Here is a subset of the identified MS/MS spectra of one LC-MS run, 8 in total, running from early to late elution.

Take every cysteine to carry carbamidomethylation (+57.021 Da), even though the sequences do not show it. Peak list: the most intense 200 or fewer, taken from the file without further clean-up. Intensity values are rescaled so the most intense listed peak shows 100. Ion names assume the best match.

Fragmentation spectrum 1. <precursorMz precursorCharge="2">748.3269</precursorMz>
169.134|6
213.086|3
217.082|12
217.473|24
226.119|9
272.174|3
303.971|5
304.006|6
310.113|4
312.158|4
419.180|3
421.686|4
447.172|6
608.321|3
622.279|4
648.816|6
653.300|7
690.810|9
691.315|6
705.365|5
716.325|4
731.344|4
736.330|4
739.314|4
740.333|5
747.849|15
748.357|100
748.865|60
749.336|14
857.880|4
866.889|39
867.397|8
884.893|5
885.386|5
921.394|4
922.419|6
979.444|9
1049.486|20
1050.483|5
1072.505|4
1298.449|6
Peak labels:
b3+ 310.113
a4+ 419.180
b4+ 447.172
y10++ 622.279
y11++ 690.810
y11++ isotope 691.315
parent-H2O++ 739.314
y8+ 1049.486
y8+ isotope 1050.483
First choice: DHGHPHESYNFR (prob. 90%)
Mods: none; Calculated mass: 1494.6389 Da; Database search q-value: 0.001; Measured neutral mass: 1494.639 Da

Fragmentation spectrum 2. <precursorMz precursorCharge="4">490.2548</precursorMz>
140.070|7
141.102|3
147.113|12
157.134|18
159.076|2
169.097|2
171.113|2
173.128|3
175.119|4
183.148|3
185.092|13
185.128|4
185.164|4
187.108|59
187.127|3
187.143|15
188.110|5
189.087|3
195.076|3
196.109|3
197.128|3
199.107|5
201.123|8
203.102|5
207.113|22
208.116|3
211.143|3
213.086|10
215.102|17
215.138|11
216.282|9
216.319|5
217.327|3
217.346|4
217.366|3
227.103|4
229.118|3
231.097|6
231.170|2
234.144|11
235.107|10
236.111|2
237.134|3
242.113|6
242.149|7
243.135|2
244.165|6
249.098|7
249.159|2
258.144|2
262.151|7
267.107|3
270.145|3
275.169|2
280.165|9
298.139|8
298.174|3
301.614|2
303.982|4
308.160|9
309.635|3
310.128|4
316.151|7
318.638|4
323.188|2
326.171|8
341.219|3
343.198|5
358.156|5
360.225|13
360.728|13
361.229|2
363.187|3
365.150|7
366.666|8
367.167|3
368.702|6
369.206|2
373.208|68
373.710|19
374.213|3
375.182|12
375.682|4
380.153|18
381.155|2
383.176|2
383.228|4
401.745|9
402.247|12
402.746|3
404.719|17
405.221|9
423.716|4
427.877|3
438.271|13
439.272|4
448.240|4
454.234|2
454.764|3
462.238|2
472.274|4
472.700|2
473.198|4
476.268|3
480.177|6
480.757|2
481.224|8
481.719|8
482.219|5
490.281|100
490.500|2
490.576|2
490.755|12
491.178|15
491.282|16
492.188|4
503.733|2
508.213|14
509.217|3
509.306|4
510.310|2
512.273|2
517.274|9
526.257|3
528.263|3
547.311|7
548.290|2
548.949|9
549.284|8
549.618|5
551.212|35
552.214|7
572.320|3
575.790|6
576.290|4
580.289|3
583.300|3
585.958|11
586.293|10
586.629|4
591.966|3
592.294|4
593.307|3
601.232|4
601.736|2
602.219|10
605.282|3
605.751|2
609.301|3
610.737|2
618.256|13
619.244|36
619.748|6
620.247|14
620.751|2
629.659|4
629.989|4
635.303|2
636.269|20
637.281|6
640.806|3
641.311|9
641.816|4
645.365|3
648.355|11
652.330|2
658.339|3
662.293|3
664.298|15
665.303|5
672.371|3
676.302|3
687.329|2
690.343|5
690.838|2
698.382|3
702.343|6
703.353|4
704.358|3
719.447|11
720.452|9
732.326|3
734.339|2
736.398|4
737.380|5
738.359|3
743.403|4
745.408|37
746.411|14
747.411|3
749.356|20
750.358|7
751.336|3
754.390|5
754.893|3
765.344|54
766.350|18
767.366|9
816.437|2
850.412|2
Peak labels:
y1+ 147.113
a2+ 157.134
b2+ 185.128
y2-NH3+ 258.144
y6+++ 270.145
y2+ 275.169
y5++ 323.188
y6++ 404.719
y6++ isotope 405.221
y4+ 517.274
y13+++ 548.949
y13+++ isotope 549.284
y13+++ 2nd isotope 549.618
b10++ 575.790
b10++ isotope 576.290
y9++ 583.300
y14+++ 591.966
y15+++ 629.659
y15+++ isotope 629.989
y10++ 640.806
y5+ 645.365
y11++ 690.343
y12++ 754.390
y12++ isotope 754.893
First choice: ALEHKVDLEDYKNQQK (prob. 90%)
Mods: none; Calculated mass: 1956.9905 Da; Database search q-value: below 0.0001; Protein: Fibrinogen alpha chain (FGA, P02672); Residues: 190-205; Species: Bos taurus; Measured neutral mass: 1956.990 Da
Probable second peptide in the scan: YAPTALESK, 2+, precursor 490.26. Ions: y2+ 234.144, b2+ 235.107, y3+ 363.187, y4+ 476.268, y5+ 547.311, y6+ 648.355, y7+ 745.408

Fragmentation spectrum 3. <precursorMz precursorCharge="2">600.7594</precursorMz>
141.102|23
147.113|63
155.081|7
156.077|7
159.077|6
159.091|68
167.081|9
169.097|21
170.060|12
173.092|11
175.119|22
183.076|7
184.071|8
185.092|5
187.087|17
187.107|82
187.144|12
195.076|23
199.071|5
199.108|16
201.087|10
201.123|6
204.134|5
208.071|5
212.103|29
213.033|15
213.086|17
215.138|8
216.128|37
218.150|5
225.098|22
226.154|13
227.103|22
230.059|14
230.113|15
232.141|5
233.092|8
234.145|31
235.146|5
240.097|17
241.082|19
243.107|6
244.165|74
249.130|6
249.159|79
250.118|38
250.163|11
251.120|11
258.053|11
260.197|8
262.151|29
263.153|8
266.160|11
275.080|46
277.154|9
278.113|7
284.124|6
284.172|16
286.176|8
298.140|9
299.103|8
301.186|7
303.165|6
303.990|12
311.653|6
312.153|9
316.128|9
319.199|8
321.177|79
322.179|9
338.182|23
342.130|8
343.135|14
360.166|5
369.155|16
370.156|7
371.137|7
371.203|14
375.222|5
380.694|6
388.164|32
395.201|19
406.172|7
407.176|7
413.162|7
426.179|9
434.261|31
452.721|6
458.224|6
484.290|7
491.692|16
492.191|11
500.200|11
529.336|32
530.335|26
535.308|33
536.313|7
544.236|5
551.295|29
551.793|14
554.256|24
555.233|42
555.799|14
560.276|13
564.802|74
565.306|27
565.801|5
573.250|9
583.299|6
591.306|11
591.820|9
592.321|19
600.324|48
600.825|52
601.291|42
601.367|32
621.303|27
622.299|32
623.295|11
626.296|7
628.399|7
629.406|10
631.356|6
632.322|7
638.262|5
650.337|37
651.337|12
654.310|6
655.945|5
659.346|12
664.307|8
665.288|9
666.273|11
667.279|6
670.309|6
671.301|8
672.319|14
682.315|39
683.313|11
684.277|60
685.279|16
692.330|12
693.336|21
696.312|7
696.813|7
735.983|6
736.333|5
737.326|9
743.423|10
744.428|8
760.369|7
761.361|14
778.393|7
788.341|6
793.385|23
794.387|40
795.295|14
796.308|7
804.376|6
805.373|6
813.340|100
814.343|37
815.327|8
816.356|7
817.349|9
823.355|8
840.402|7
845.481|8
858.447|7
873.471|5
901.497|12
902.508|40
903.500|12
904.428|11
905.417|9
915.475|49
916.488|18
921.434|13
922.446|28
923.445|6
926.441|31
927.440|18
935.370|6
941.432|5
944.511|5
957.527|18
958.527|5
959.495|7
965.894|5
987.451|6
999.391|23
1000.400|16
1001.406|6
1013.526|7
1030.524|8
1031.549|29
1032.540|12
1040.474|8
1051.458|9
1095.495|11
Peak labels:
y1+ 175.119
b2-NH3+ 258.053
b2+ 275.080
y2+ 338.182
a3+ 360.166
b3-NH3+ 371.137
b3+ 388.164
y4+ 554.256
y5-H2O+ 664.307
y5-NH3+ 665.288
y5+ 682.315
y5+ isotope 683.313
y7+ 926.441
y7+ isotope 927.440
y8+ 1040.474
First choice: CNLMQSEYR (prob. 90%)
Mods: only the fixed ones; Calculated mass: 1199.5063 Da; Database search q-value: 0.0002; Protein: Syntaxin-4 (STX4, Q3SWZ3); Residues: 141-149; Species: Bos taurus; Measured neutral mass: 1199.504 Da
Probable second peptide in the scan: APEGTDVPLTAK, 2+, precursor 599.82. Ions: y1+ 147.113, b2+ 169.097, y2+ 218.150, b3+ 298.140, y3+ 319.199, y5+ 529.336, y6+ 628.399, y9+ 901.497

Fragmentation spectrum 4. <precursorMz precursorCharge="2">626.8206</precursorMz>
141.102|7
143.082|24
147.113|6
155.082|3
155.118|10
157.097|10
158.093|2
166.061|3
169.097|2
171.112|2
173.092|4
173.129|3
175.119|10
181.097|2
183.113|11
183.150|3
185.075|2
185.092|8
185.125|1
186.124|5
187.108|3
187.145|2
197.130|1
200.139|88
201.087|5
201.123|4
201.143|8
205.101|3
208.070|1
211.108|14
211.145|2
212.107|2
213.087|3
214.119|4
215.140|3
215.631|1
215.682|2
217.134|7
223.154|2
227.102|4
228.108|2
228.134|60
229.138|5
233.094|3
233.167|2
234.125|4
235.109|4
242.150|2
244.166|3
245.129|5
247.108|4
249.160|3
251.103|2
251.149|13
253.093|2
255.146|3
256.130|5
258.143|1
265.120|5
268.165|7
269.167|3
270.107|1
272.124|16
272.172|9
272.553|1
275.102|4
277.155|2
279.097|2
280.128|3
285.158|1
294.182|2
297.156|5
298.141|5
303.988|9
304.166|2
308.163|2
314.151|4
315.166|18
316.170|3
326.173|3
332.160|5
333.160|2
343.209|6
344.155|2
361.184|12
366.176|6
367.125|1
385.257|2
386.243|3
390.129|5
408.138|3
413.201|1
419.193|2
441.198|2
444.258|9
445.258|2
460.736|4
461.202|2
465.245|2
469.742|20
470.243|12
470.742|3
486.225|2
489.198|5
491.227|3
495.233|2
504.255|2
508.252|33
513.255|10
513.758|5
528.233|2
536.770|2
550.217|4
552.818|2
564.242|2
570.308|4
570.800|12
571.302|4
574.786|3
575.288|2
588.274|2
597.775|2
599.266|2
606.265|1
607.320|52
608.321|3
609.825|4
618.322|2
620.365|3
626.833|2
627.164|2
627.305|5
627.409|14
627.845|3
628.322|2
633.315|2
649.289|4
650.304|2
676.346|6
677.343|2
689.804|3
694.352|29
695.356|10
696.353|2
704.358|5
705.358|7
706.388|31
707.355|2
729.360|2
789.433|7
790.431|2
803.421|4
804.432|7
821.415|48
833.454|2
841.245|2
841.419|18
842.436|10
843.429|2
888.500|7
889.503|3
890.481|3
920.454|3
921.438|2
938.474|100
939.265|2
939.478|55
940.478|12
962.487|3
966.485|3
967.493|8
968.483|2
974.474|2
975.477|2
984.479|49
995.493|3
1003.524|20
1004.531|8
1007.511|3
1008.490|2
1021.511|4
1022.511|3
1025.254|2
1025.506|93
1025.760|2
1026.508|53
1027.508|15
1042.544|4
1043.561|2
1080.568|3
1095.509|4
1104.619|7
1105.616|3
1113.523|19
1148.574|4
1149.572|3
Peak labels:
int(AP-CO) 141.102
int(TA-H2O) 155.082
int(SP-CO) 157.097
y1-NH3+ 158.093
int(AP) 169.097
int(TA) 173.092
int(IS-CO) 173.129
y1+ 175.119
int(IS-H2O) 183.113
int(SP) 185.092
a2+ 200.139
int(IS) 201.123
a2+ isotope 201.143
b2-NH3+ 211.108
int(PF-CO) 217.134
b2+ 228.134
b2+ isotope 229.138
int(SY-H2O) 233.094
int(FS) 235.109
int(PF) 245.129
int(YT-H2O) 247.108
int(SY) 251.103
y2-NH3+ 255.146
int(YT) 265.120
y2+ 272.172
b3-H2O+ 297.156
b3-NH3+ 298.141
y5++ 304.166
int(SPF-H2O) 314.151
b3+ 315.166
b3+ isotope 316.170
int(SPF) 332.160
int(SPF) isotope 333.160
y3+ 343.209
int(SPFS) 419.193
y4+ 444.258
y4+ isotope 445.258
y8-H2O++ 460.736
y8++ 469.742
y8++ isotope 470.243
y8++ 2nd isotope 470.742
y9-H2O++ 504.255
y9++ 513.255
y9++ isotope 513.758
y5+ 607.320
y5+ isotope 608.321
y6-H2O+ 676.346
y6+ 694.352
y6+ isotope 695.356
y6+ 2nd isotope 696.353
y7+ 841.419
y8-H2O+ 920.454
y8+ 938.474
y8+ isotope 939.478
y8+ 2nd isotope 940.478
y9+ 1025.506
y9+ isotope 1026.508
y9+ 2nd isotope 1027.508
First choice: NISPFSYTAPR (prob. 99%)
Mods: none; Calculated mass: 1251.6248 Da; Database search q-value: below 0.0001; Measured neutral mass: 1251.627 Da

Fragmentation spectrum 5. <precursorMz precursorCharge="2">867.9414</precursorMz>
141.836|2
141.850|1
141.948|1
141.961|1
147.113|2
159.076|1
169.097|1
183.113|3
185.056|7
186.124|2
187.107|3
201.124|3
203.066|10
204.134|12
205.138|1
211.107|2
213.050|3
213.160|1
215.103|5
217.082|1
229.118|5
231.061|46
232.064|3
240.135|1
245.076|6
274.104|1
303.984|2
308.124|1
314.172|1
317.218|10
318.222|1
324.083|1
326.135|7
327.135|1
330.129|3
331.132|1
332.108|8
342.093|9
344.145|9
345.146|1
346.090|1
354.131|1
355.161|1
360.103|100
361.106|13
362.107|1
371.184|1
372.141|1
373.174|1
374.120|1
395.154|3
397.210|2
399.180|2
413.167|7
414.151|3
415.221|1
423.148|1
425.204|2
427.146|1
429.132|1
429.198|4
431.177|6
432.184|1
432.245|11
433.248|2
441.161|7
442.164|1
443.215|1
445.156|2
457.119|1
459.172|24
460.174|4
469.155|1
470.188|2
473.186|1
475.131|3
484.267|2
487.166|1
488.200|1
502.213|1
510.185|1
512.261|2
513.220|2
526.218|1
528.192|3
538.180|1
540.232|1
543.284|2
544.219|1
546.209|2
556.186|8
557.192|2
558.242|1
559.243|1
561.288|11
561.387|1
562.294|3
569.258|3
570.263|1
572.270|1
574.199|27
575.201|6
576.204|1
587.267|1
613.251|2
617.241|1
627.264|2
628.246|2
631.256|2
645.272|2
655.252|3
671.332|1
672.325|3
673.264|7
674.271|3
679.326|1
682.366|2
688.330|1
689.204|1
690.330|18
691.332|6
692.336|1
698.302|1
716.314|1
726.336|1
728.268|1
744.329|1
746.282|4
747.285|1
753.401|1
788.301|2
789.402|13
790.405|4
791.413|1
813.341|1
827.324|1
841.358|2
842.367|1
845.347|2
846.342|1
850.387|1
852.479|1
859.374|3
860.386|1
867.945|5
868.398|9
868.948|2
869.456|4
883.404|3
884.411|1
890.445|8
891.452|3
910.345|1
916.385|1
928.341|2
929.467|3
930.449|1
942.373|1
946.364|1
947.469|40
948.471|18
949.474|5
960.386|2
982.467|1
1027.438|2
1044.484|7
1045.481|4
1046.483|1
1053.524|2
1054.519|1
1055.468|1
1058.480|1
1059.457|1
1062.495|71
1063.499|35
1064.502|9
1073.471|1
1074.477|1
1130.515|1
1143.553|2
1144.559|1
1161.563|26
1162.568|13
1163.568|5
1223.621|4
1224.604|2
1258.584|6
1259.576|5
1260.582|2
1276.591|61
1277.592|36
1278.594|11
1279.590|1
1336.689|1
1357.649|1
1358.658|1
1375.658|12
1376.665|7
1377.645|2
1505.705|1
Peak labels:
y1+ 147.113
a4+ 371.184
b4+ 399.180
a5+ 484.267
b5+ 512.261
y5+ 572.270
y6+ 671.332
b7+ 682.366
b8+ 753.401
b9+ 852.479
parent++ 867.945
y8+ 883.404
y8+ isotope 884.411
y9+ 982.467
y10+ 1053.524
y10+ isotope 1054.519
y12+ 1223.621
y13+ 1336.689
First choice: GFGHIGIAVPDVHGACK (prob. 90%)
Mods: only the fixed ones; Calculated mass: 1733.8672 Da; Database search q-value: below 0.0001; Measured neutral mass: 1733.868 Da

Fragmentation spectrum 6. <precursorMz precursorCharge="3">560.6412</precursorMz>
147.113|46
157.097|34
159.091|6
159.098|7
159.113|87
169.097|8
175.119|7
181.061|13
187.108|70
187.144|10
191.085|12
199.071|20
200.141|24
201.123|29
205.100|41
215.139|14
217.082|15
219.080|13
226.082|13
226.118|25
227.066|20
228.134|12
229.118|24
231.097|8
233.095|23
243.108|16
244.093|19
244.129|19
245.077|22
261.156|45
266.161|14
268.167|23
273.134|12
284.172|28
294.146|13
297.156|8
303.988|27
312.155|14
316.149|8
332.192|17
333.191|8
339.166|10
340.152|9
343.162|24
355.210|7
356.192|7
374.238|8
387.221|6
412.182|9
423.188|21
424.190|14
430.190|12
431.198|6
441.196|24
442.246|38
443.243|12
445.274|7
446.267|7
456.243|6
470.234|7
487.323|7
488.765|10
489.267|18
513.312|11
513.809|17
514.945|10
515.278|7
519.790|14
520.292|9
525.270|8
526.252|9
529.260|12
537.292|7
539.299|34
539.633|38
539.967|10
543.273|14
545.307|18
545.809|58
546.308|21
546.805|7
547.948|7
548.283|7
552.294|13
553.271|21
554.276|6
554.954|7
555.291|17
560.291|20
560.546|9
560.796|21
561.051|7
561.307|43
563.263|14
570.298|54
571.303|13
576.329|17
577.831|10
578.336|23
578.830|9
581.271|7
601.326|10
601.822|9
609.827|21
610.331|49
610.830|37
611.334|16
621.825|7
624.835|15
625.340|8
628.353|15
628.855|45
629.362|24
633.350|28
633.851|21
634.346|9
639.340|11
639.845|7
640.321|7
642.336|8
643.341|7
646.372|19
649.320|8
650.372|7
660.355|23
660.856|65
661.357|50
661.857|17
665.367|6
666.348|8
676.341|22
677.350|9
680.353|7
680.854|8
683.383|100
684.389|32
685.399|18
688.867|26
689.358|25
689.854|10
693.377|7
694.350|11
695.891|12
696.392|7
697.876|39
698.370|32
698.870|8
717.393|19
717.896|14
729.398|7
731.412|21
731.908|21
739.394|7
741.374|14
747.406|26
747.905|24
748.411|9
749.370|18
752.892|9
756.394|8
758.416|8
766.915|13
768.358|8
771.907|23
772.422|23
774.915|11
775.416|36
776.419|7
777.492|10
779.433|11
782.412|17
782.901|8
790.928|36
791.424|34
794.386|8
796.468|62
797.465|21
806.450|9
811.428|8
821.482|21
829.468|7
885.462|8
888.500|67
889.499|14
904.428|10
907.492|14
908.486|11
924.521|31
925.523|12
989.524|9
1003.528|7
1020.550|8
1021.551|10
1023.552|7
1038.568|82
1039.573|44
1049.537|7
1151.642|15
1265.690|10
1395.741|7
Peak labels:
y1+ 147.113
a2+ 159.113
b2-H2O+ 169.097
b2+ 187.108
y2-H2O+ 266.161
b3-H2O+ 268.167
y2+ 284.172
int(SVE) 316.149
y6-H2O++ 333.191
int(VEN) 343.162
y3+ 355.210
int(INQ) 356.192
int(SVEN) 430.190
int(SVEN) isotope 431.198
y4+ 442.246
int(VENI) 456.243
int(NINQ) 470.234
y9++ 519.790
y9++ isotope 520.292
b5+ 529.260
y5-H2O+ 552.294
y5-NH3+ 553.271
y5-NH3+ isotope 554.276
y5+ 570.298
y5+ isotope 571.303
y10++ 576.329
y11-NH3++ 624.835
y11-NH3++ isotope 625.340
y11++ 633.350
y11++ isotope 633.851
y6-H2O+ 665.367
y6+ 683.383
y6+ isotope 684.389
y6+ 2nd isotope 685.399
y12-H2O++ 688.867
y12-NH3++ 689.358
y12-NH3++ isotope 689.854
y12++ 697.876
y13++ 747.406
y13++ isotope 747.905
y13++ 2nd isotope 748.411
b7+ 756.394
y7-NH3+ 779.433
y14-NH3++ 782.412
y14++ 790.928
y14++ isotope 791.424
y7+ 796.468
y7+ isotope 797.465
y8-NH3+ 907.492
y8+ 924.521
y8+ isotope 925.523
y9-H2O+ 1020.550
y9-NH3+ 1021.551
y9+ 1038.568
y9+ isotope 1039.573
y10+ 1151.642
y11+ 1265.690
First choice: VSVENINQLLQSAHK (prob. 99%)
Mods: none; Calculated mass: 1678.9002 Da; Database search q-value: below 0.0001; Protein: Anamorsin (CIAPIN1, Q5EAC7); Residues: 42-56; Species: Bos taurus; Measured neutral mass: 1678.902 Da

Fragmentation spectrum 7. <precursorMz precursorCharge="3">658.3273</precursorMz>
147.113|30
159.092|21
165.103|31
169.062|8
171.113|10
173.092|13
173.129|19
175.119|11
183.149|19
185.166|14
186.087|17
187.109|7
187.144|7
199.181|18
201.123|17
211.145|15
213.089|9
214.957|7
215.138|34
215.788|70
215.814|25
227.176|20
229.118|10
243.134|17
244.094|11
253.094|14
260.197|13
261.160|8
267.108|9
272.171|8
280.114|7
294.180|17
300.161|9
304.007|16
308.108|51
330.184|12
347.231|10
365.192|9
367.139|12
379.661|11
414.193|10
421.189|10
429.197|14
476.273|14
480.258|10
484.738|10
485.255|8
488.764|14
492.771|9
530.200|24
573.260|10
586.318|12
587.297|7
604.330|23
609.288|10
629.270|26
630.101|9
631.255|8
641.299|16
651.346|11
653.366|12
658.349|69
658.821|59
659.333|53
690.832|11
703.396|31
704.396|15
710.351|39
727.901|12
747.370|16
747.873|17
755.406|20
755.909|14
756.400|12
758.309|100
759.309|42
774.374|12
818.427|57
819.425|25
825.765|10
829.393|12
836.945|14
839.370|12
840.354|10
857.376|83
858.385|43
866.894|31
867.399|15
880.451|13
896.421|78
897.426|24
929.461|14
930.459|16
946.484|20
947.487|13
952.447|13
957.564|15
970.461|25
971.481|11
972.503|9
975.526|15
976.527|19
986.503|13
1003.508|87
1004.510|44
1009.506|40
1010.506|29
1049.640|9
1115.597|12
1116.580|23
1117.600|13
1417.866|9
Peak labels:
y1+ 147.113
b2+ 253.094
y2+ 260.197
y3+ 347.231
b3+ 367.139
b6++ 379.661
b7++ 429.197
y4+ 476.273
b4+ 530.200
y5-H2O+ 586.318
y5-NH3+ 587.297
y5+ 604.330
b5+ 629.270
y6+ 703.396
y6+ isotope 704.396
b6+ 758.309
b6+ isotope 759.309
y7+ 818.427
y7+ isotope 819.425
b7-H2O+ 839.370
b7-NH3+ 840.354
b7+ 857.376
b7+ isotope 858.385
y16++ 929.461
y8+ 946.484
y8+ isotope 947.487
b8-H2O+ 952.447
b8+ 970.461
y9+ 1003.508
y9+ isotope 1004.510
y10+ 1116.580
First choice: DHNYVEVLGQDVQESLK (prob. 99%)
Mods: none; Calculated mass: 1971.9538 Da; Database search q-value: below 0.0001; Protein: Origin recognition complex subunit 2 (ORC2, A6QNM3); Residues: 68-84; Species: Bos taurus; Measured neutral mass: 1971.960 Da

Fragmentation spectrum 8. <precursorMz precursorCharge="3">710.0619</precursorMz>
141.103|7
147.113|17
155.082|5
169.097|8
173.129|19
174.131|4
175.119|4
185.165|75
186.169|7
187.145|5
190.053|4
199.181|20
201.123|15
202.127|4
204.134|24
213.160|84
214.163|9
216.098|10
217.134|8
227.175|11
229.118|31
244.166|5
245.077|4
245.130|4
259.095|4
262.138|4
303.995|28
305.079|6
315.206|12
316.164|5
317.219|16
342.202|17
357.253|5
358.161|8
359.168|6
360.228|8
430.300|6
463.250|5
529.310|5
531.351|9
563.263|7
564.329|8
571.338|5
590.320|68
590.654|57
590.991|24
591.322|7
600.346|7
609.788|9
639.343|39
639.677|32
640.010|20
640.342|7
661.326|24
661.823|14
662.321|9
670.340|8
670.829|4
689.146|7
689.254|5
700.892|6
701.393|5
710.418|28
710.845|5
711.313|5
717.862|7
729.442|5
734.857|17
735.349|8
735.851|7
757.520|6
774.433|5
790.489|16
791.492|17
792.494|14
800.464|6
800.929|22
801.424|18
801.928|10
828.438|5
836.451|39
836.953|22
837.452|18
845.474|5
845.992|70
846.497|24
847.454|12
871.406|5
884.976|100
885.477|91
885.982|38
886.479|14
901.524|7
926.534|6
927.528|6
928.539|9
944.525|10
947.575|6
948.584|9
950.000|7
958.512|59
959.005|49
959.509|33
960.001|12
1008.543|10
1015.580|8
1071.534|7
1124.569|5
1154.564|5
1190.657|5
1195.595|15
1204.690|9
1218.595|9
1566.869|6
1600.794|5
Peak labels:
y1+ 147.113
a2+ 185.165
a2+ isotope 186.169
y2+ 204.134
b2+ 213.160
b2+ isotope 214.163
int(FPA) 316.164
y3+ 317.219
int(DLI) 342.202
b3+ 360.228
y4+ 430.300
y5+ 531.351
y16+++ 590.320
y16+++ isotope 590.654
y16+++ 2nd isotope 590.991
y16+++ 3rd isotope 591.322
y17+++ 639.343
y17+++ isotope 639.677
y17+++ 2nd isotope 640.010
y17+++ 3rd isotope 640.342
y12++ 700.892
y12++ isotope 701.393
y7+ 757.520
y14++ 800.929
y14++ isotope 801.424
y14++ 2nd isotope 801.928
y15++ 836.451
y15++ isotope 836.953
y15++ 2nd isotope 837.452
y16++ 884.976
y16++ isotope 885.477
y16++ 2nd isotope 885.982
y16++ 3rd isotope 886.479
y17-NH3++ 950.000
y17++ 958.512
First choice: IVFPAAEDREQDLITIIGK (prob. 99%)
Mods: none; Calculated mass: 2127.1576 Da; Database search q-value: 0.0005; Protein: Vigilin (HDLBP, A0A3Q1NND0); Residues: 761-779; Species: Bos taurus; Measured neutral mass: 2127.164 Da

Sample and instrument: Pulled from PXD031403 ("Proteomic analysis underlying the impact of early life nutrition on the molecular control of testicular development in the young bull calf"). Material from Bos taurus was analysed. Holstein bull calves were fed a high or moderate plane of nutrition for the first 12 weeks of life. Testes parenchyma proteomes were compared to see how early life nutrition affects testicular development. Sample details: material: testes parenchyma. Proteolysis was carried out with trypsin. Instrument: Q Exactive, HCD.